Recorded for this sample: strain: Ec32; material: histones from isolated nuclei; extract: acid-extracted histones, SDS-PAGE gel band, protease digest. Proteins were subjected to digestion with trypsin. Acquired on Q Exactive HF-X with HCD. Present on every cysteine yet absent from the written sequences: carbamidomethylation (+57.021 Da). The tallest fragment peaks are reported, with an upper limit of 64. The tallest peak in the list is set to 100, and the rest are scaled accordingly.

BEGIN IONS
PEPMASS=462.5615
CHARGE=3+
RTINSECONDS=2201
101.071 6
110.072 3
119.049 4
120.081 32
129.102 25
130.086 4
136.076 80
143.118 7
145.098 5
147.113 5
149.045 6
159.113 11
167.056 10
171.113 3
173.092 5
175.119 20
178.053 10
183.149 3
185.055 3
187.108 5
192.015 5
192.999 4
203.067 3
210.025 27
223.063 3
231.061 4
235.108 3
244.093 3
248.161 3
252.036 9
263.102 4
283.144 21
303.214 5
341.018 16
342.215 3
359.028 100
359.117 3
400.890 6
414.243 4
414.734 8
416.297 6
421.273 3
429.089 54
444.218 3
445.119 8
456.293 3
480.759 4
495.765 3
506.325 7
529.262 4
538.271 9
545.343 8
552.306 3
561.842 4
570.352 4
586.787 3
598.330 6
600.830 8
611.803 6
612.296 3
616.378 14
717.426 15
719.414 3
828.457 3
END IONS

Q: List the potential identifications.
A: {"YFDDQTAEIKR": "high, 99%"}

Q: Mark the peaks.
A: 101.071 imm. Q; 120.081 imm. F; 136.076 imm. Y; 175.119 y1; 283.144 a2; 303.214 y2; 359.117 internal-DDQ; 414.243 y7-H2O++; 414.734 y7-NH3++; 416.297 y3; 480.759 y8++; 529.262 y9-H2O++; 538.271 y9++; 545.343 y4; 611.803 y10++; 616.378 y5; 717.426 y6; 828.457 y7-NH3

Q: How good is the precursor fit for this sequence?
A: Compared with the calculated m/z (462.5614), the error amounts to +0.3 ppm.

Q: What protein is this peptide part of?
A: Uncharacterized protein (Esi_0256_0031, D7FTS0), residues 139 to 149.

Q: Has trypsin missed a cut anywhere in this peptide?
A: Uncut after K10; total 1.

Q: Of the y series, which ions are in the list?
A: y1, y2, y3, y4, y5, y6, y8, y9 and y10.